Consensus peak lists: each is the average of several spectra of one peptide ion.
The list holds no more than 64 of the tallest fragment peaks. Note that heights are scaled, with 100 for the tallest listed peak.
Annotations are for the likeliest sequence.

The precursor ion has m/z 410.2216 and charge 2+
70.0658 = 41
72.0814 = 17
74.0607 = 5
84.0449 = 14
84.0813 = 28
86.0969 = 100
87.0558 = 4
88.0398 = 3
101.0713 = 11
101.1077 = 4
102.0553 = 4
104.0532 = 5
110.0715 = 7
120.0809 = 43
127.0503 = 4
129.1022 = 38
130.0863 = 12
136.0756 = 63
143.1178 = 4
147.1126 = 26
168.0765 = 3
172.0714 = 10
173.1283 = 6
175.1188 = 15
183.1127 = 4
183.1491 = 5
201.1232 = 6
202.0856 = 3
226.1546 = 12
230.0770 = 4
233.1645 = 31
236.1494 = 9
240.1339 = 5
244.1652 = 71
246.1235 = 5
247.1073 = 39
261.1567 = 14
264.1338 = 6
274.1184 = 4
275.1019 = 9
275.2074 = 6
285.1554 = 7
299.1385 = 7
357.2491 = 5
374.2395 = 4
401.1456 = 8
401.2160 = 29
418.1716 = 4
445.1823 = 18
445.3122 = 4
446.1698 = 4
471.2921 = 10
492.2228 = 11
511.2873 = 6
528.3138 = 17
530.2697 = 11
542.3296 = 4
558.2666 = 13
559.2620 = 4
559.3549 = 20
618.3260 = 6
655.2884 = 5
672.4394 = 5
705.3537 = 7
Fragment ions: y1 +K = 147.1126; y2 +P = 244.1652; y3 +I = 357.2491; y4 +N = 471.2921; y4²⁺ = 236.1494; y5 +G = 528.3138; y1-H2O = 129.1022; y1-NH3 = 130.0863; y2-H2O = 226.1546; y5-NH3 = 511.2873; b2-H2O = 274.1184; b2-NH3 = 275.1019; b4-H2O = 445.1823; b4-NH3 = 446.1698; b5-H2O = 558.2666; a1 = 101.0713; a2 = 264.1338; precursor-H2O²⁺ = 401.2160; int(GN) = 172.0714; int(GNI) = 285.1554; immonium P = 70.0658; immonium Q-NH3 = 84.0449; immonium K-NH3 = 84.0813; immonium L/I = 86.0969; immonium N = 87.0558; immonium K = 101.1077; immonium Y = 136.0756; b5-H2O+i = 559.2620
Suggested sequence: QYGNIPK (0.99)
Matched intensity: 63% | Protein match: Murein hydrolase activator NlpD (nlpD, P0ADA3) | Residues the ladder does not order: Q1-Y2

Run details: Derived from Escherichia coli. The fragments were produced by HCD.